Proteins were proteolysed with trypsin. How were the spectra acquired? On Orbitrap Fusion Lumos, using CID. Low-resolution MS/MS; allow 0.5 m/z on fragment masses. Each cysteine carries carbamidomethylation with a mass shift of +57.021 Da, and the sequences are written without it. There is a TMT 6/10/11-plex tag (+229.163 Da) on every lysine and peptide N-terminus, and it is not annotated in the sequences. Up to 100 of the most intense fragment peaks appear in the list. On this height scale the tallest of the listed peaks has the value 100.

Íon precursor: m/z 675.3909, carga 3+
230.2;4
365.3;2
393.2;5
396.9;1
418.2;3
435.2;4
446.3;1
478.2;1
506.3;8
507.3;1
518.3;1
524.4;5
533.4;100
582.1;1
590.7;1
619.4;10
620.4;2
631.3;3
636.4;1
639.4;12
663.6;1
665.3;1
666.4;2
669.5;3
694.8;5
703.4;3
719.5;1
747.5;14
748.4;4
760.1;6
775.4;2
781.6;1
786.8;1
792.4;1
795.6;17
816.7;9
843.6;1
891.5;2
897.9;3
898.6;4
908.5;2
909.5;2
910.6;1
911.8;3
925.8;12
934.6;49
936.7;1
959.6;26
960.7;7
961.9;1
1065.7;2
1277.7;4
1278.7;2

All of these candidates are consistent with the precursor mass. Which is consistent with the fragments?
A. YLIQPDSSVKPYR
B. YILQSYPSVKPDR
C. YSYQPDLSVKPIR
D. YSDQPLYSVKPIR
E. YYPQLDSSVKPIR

Answer: A

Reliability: almost certain
Peak identities:
mz,ion
393.2,b1
418.2,y3-NH3
435.2,y3
506.3,b2
507.3,b2 iso1
533.4,y7²⁺
619.4,b3
620.4,b3 iso1
639.4,y9²⁺
669.5,parent-H2O³⁺
703.4,y10²⁺
747.5,b4
748.4,b4 iso1
760.1,y11²⁺
795.6,b10²⁺
816.7,y12²⁺
925.8,b12²⁺
959.6,b6
960.7,b6 iso1
1277.7,y9
1278.7,y9 iso1